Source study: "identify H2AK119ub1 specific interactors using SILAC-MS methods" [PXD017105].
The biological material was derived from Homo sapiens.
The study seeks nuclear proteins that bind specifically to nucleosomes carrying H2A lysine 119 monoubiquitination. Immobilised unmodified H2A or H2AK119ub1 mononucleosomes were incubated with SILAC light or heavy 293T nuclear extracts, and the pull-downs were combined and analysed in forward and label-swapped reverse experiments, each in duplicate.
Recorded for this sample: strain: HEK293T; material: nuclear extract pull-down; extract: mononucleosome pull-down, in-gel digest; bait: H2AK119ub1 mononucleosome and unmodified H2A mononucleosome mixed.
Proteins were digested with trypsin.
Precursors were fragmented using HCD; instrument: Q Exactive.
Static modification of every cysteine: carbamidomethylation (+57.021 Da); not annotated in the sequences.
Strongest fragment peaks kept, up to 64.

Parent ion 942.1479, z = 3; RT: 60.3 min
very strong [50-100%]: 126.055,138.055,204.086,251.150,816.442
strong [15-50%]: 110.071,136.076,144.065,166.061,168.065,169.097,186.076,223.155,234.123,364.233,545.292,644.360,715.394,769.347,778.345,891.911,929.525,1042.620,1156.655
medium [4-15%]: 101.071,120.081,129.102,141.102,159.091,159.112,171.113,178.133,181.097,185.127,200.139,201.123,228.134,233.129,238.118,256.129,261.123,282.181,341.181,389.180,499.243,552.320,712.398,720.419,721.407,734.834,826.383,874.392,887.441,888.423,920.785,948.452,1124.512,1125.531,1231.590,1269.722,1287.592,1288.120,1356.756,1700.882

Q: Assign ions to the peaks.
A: 185.127 -> y1 +R(+10) | 545.292 -> y5 | 644.360 -> y6 +V | 715.394 -> y7 +A | 816.442 -> y8 +T | 929.525 -> y9 +L | 1042.620 -> y10 +L | 1156.655 -> y11 +N | 1269.722 -> y12 +I | 1356.756 -> y13 +S | 1700.882 -> y16 +TDQ | 251.150 -> b2 +LH | 364.233 -> b3 +L | 1124.512 -> b9 | 734.834 -> b12(2+) +TDQ | 778.345 -> b13(2+) +S | 891.911 -> b15(2+) +IN | 948.452 -> b16(2+) +L | 769.347 -> b13-H2O(2+) | 826.383 -> b14-NH3(2+) | 223.155 -> a2 | 171.113 -> AV internal | 200.139 -> IN-CO internal | 201.123 -> LS internal | 228.134 -> IN internal | 101.071 -> imm Q | 110.071 -> imm H | 136.076 -> imm Y

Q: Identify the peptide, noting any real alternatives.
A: LHLSYCNHVTDQSINLLTAVGTTTR(+10)
Conf.: almost certain

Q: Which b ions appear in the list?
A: b2, b3, b9, b12, b13, b15 and b16.

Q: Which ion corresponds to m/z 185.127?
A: m/z 185.127 is labelled y1, which refers to the last residue (R), charge 1+.

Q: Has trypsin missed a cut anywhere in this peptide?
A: No, none.